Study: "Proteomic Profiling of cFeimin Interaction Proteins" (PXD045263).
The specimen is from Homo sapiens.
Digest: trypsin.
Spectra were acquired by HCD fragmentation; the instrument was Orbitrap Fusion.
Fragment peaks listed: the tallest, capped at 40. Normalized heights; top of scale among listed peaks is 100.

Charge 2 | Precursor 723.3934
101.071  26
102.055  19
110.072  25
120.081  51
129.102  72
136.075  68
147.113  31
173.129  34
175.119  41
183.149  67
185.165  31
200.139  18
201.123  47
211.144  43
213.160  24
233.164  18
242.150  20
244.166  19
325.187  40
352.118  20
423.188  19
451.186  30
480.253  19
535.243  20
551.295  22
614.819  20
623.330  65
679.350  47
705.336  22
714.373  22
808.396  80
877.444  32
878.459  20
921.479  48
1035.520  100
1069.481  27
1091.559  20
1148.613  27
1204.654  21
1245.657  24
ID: LSPLNLEQAAYAR (very high)
PTMs: none; Elemental formula: C64H104N18O20; Precursor mass error: +3.3 ppm; Backbone bonds with an ion: 9 of 12; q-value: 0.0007; Organism: Homo sapiens; Neutral mass: 1444.772 Da; Residues whose order the peaks leave open: L1-S2, A10-A12
Ions assigned:
1035.52 → y9
808.40 → y7
136.08 → imm. Y
183.15 → internal-PL-CO
623.33 → y11^2
921.48 → y8
679.35 → y6
201.12 → b2
211.14 → internal-PL
175.12 → y1
325.19 → internal-PLN
173.13 → a2
1148.61 → y10
101.07 → imm. Q
1245.66 → y11
551.30 → y5
614.82 → y11-NH3^2
878.46 → b8-NH3
480.25 → y4
102.06 → imm. E